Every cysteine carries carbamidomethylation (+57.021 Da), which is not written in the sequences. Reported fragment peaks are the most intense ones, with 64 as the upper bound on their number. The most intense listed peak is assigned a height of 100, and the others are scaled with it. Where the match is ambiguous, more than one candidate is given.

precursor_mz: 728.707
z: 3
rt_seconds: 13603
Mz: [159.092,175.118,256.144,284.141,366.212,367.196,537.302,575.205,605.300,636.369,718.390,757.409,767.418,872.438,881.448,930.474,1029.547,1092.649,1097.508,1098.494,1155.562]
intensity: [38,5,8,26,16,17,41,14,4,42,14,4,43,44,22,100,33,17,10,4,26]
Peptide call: TKVDVDVDPWVYMVGLGYK
Conf.: 85%
Modifications: none
Backbone bonds with an ion: 8 of 18
Protein match: Outer membrane protein OprG (oprG, Q88QI8)
Protein positions: 208-226
Taxon: Pseudomonas putida
Observed mass: 2183.099 Da
Annotated peaks:
mz,ion
159.092,Imm-W
256.144,int PW-CO
284.141,int PW
367.196,y3
537.302,y5
636.369,y6
757.409,b7
767.418,y7
872.438,b8
930.474,y8
1029.547,y9
1155.562,b10

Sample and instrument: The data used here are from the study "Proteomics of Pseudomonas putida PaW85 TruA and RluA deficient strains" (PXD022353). Sample source (organism): Pseudomonas putida KT2440. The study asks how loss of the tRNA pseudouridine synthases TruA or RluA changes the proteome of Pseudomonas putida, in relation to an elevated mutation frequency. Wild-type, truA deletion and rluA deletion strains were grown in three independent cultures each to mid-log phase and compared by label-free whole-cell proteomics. Experimental condition: strain: PaW85 (KT2440 isogenic); material: whole cells; genotype: wild type; medium: M9 glucose + casamino acids; time: mid-log phase. Proteins were proteolysed with trypsin. Run on LTQ Orbitrap XL.